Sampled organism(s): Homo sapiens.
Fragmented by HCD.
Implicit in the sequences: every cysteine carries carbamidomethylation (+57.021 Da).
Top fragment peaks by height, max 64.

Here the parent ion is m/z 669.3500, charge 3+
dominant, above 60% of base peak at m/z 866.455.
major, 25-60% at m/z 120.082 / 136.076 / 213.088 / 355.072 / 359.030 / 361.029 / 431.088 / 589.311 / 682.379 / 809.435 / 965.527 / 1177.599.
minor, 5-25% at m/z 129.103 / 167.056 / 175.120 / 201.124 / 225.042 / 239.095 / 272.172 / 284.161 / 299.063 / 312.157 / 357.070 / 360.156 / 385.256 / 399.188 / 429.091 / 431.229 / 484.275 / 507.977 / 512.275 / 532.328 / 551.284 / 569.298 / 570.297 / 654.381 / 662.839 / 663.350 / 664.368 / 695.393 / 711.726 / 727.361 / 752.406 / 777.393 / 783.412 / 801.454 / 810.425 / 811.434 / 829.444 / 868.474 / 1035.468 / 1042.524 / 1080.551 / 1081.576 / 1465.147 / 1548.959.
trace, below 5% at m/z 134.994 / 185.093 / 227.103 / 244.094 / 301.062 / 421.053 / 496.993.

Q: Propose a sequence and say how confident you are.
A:
1. PETAIGLFPDVGGGYFLPR	very high, 99%

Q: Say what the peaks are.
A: 175.12 y1 +R, 272.17 y2 +P, 385.26 y3 +L, 532.33 y4 +F, 695.39 y5 +Y, 752.41 y6 +G, 809.44 y7 +G, 866.46 y8 +G, 965.53 y9 +V, 1080.55 y10 +D, 1177.60 y11 +P, 589.31 y11 2+, 662.84 y12 2+ +F, 227.10 b2 +PE, 399.19 b4 +TA, 512.28 b5 +I, 569.30 b6 +G, 682.38 b7 +L, 829.44 b8 +F, 551.28 b6-H2O, 664.37 b7-H2O, 811.43 b8-H2O, 484.28 a5, 654.38 a7, 801.45 a8, 663.35 p-H2O 3+, 185.09 internal PD-CO, 213.09 internal PD, 312.16 internal PDV, 360.16 internal FPD, 120.08 imm(F), 136.08 imm(Y)

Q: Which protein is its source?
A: 3-hydroxyisobutyryl-CoA hydrolase, mitochondrial (HIBCH, Q6NVY1), residues 168 to 186.

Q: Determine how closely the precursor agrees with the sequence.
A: The calculated m/z equals 669.3509; accordingly, the error equals -1.4 ppm.

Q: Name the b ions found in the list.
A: b2, b4, b5, b6, b7 and b8.

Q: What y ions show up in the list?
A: y1, y2, y3, y4, y5, y6, y7, y8, y9, y10, y11 and y12.